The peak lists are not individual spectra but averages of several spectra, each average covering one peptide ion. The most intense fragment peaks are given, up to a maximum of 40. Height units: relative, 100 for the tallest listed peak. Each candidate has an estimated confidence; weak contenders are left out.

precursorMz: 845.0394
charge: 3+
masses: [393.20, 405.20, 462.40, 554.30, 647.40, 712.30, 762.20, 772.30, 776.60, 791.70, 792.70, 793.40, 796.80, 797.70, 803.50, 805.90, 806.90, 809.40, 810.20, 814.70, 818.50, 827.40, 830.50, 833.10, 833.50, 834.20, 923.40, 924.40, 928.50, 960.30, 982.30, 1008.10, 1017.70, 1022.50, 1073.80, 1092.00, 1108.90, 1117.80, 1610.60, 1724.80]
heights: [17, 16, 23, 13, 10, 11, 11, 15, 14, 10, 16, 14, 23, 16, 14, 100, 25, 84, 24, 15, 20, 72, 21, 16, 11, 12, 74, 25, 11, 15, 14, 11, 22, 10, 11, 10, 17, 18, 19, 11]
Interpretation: SVLAEFEEM(+15.99)ETDNVNPYSESAR
P(correct): 0.90
Modified residues: oxidation on M9
Theoretical neutral mass: 2532.0962 Da
Intensity explained: 55%
Bond coverage: 9 of 21
Protein's organism: Schizosaccharomyces pombe
Order not shown by the fragments: S1-L3, A4-E5, M9-N13, Y17-R22
Matched peaks: y7(2+) = 405.20, y4 or y8(2+) = 462.40, b6 = 647.40, y6 = 712.30, b7 = 776.60, b14-H2O(2+) = 796.80, b14(2+) = 805.90, y7 = 809.40, y14(2+) = 814.70, y8 = 923.40, y8 M+1 = 924.40, y17(2+) = 1017.70, y9 = 1022.50, b19-H2O(2+) = 1092.00, y19(2+) = 1117.80, b14 = 1610.60, b15 = 1724.80

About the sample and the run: This sample is of Schizosaccharomyces pombe origin. The method of fragmentation was CID. Fragments were measured at unit resolution, so match them within 0.5 m/z.